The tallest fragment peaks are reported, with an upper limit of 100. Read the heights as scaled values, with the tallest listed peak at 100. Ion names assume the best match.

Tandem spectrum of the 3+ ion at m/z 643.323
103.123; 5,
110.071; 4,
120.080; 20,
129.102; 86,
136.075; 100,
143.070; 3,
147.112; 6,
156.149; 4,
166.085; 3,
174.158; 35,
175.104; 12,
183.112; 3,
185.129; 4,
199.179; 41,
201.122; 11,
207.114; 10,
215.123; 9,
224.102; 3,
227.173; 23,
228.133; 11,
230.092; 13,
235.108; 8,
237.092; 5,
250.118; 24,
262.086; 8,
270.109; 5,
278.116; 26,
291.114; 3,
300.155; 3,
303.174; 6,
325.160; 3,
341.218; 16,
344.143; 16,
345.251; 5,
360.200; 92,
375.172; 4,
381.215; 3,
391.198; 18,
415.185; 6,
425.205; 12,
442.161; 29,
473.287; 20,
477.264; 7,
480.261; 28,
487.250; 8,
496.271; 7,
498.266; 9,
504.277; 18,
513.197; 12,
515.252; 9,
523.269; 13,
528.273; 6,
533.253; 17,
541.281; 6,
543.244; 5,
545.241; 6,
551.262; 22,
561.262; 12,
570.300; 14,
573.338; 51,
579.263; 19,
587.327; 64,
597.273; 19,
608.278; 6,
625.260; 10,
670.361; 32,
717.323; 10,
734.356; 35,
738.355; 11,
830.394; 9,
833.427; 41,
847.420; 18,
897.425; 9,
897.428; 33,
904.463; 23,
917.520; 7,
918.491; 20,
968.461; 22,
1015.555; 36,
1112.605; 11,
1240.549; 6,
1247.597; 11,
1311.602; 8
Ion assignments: imm. Y 136.08; a2 199.18; b2 227.17; internal DLA 300.16; y3 303.17; b3 341.22; internal IDD 344.14; y4 360.20; internal M(+15.99)NI 375.17; internal LNY 391.20; internal DDLA 415.19; y5 473.29; b4-NH3 487.25; b4 504.28; y10++ 541.28; y6-NH3 570.30; y6 587.33; y7-CH4SO 670.36; y7 734.36; b7-NH3 830.39; y8-CH4SO 833.43; b7 847.42; y8 897.43; y9-CH4SO 904.46; y9 968.46; y12-CH4SO 1247.60; y12 1311.60
Best match: ILNYIDDLAYM(+15.99)NIGAGR
Confidence in the match: near certain, 99%
Alternative assignments: -
Modified residues: oxidation on M11
Backbone bonds with an ion: 12 of 16
Termini: one end was not made by the enzyme

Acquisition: Proteolysis: trypsin.